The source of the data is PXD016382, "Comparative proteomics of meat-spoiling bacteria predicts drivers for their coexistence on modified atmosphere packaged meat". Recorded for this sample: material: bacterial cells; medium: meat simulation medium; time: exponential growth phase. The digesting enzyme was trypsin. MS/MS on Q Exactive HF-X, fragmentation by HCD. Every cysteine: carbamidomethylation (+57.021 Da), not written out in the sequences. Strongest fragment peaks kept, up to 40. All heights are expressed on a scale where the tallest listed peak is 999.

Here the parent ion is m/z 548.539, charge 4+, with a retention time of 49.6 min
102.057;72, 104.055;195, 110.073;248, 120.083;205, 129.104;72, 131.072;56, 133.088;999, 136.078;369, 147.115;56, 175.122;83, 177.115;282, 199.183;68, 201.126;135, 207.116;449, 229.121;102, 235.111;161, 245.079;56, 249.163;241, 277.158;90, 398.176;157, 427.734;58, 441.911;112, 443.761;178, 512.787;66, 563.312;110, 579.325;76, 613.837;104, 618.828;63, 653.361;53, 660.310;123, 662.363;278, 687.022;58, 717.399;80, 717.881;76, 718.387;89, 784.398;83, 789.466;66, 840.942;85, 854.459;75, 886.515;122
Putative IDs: {"SFYILDEPTTGLHADDIKR": 0.99}
Modifications: none
Molecular formula: C98H151N25O32
Theoretical neutral mass: 2190.0957 Da
Cleavages seen: 11 of 18
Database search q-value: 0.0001
Protein match: UvrABC system protein A (uvrA, A0A2X0SCH9)
Protein positions: 851-869
Organism: Brochothrix thermosphacta
Measured neutral mass: 2190.127 Da
Peak identities: 102.057 Imm-E | 110.073 Imm-H | 120.083 Imm-F | 136.078 Imm-Y | 175.122 y(1) | 201.126 internal-LD-CO | 207.116 a(2) | 229.121 internal-LD | 235.111 b(2) | 245.079 internal-DE | 249.163 internal-YI-CO | 277.158 internal-YI | 398.176 b(3) | 427.734 y(7)^2+ | 441.911 y(12)^3+ | 512.787 y(9)^2+ | 563.312 y(10)^2+ | 613.837 y(11)^2+ | 653.361 y(12)-H2O^2+ | 662.363 y(12)^2+ | 717.399 y(6) | 717.881 y(13)-H2O^2+ | 718.387 y(13)-H2O^2+ isotope | 784.398 y(14)^2+ | 840.942 y(15)^2+ | 854.459 y(7)